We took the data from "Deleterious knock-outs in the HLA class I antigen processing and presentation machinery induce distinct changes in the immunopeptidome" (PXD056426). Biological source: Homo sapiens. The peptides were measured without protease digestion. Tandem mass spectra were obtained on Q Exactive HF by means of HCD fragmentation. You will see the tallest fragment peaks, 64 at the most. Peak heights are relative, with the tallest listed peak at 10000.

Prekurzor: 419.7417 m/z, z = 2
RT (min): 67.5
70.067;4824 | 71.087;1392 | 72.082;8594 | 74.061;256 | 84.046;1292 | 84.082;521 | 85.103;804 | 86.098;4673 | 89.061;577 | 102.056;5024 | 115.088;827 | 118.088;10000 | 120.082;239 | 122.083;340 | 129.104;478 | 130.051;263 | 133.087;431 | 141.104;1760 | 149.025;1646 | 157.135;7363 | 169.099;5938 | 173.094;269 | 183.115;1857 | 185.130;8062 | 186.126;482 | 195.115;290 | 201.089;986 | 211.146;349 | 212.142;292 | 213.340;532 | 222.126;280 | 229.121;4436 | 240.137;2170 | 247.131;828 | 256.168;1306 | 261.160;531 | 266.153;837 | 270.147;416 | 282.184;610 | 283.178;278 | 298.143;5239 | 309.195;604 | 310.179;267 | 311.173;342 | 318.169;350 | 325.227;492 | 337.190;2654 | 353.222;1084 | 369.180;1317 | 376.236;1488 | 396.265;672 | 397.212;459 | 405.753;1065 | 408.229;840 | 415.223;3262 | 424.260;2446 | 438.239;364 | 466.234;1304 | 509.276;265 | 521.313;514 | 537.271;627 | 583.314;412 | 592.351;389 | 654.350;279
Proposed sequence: ALAPAPAEV (99%)
PTMs: none | Precursor mass error: +11.0 ppm | Explained intensity: 83% | Backbone bonds with an ion: 7 of 8 | Species: Homo sapiens
Fragment ions:
70.07,immonium P
72.08,immonium V
84.05,immonium E-H2O
86.10,immonium L/I
102.06,immonium E
118.09,y1
141.10,int AP-CO
157.14,a2
169.10,int AP
173.09,int AE-CO
185.13,b2
201.09,int AE
229.12,y2-H2O
240.14,int APA
247.13,y2
256.17,b3
266.15,int PAP
282.18,int LAP
298.14,int PAE
318.17,y3
325.23,a4
337.19,int APAP
353.22,b4
369.18,int APAE
396.27,a5
397.21,y4-H2O
415.22,y4
424.26,b5
466.23,int PAPAE
521.31,b6
583.31,y6
592.35,b7
654.35,y7